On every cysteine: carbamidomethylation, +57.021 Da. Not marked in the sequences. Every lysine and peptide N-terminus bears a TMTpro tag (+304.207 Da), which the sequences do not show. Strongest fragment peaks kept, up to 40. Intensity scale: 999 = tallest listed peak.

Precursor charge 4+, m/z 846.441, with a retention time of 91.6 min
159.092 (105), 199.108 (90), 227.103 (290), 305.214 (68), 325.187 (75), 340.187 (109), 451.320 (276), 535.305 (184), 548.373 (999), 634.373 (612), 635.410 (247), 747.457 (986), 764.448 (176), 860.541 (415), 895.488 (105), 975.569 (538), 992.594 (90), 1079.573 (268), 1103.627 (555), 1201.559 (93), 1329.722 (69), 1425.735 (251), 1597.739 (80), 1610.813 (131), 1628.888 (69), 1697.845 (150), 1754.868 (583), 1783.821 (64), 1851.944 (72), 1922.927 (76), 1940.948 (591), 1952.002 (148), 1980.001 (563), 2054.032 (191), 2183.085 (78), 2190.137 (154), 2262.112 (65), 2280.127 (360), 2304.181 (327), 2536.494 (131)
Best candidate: no reliable match
Neutral mass: 3381.735 Da

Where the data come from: This sample is of Rattus norvegicus origin. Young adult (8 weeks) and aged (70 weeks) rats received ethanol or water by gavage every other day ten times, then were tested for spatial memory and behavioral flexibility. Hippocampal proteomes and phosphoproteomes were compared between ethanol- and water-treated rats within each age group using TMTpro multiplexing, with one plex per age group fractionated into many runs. Sample conditions: material: hippocampus; time: aged (70 weeks old at start); tmt mix: ethanol gavage and water gavage rats; fraction: 23. The proteins had been digested by trypsin. For these measurements the instrument was Q Exactive HF.